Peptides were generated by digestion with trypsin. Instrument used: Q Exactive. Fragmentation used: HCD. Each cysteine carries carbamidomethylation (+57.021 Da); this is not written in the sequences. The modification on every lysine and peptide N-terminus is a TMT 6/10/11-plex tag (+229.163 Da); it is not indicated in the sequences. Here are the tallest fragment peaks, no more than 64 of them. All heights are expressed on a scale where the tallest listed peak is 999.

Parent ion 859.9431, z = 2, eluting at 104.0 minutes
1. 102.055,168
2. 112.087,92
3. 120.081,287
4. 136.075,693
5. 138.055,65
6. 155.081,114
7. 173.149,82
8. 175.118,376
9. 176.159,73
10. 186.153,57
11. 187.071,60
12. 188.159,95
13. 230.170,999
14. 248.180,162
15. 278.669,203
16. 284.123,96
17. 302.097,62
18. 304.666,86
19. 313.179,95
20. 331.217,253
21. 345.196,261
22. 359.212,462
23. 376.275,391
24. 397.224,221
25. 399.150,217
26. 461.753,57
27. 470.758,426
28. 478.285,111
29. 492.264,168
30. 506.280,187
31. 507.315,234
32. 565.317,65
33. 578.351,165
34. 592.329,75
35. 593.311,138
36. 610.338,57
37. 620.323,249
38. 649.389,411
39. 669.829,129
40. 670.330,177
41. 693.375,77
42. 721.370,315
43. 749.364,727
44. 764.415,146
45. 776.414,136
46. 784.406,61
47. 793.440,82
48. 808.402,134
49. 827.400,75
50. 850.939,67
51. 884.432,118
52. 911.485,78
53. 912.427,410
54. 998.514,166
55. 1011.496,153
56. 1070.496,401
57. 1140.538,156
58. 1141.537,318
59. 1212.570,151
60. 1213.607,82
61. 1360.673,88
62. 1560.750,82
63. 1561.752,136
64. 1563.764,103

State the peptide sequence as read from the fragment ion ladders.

Charge 2+ and m/z 859.9431 put the neutral mass of the precursor at 1717.872 Da.

y series, reading in from the C-terminus, initial value water plus a proton (19.018):
y1 376.275: +357.257 = K(+229.16)
y2 507.315: +131.040 = M
y3 578.351: +71.036 = A
y4 649.389: +71.038 = A
y5 764.415: +115.026 = D
y6 911.485: +147.070 = F
y7 998.514: +87.029 = S
y9 1213.607: +215.093 = a gap, perhaps N + T, or Q + S
y10 1360.673: +147.066 = F
Whole peptide (MH+) minus the last y ion: 358.21 = E with the terminal +229.16

Stepping through the b ions from the N-terminus, beginning from a proton (1.007):
b1 359.212: +358.205 = E with the terminal +229.16
b2 506.280: +147.068 = F
b3 593.311: +87.031 = S
b4 721.370: +128.059 = Q
b5 808.402: +87.032 = S
b7 1070.496: +262.094 = a gap, perhaps D + F, or M + M
b8 1141.537: +71.041 = A
b9 1212.570: +71.033 = A
Gap between the last b ion and the whole peptide (MH+, less water): 488.30 = a gap, perhaps K(+229.16) + M

EFSQSFDAAMK is the matched peptide, and its calculated mass is 1717.875 Da.

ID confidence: 99%
Fragment ions: 102.06 -> Imm-E, 120.08 -> Imm-F, 230.17 -> cleaved tag, 331.22 -> a1, 359.21 -> b1, 376.28 -> y1, 478.29 -> a2, 506.28 -> b2, 507.32 -> y2, 565.32 -> a3, 578.35 -> y3, 593.31 -> b3, 649.39 -> y4, 693.38 -> a4, 721.37 -> b4, 764.42 -> y5, 808.40 -> b5, 850.94 -> precursor-H2O++, 911.49 -> y6, 998.51 -> y7, 1070.50 -> b7, 1141.54 -> b8, 1212.57 -> b9, 1213.61 -> y9, 1360.67 -> y10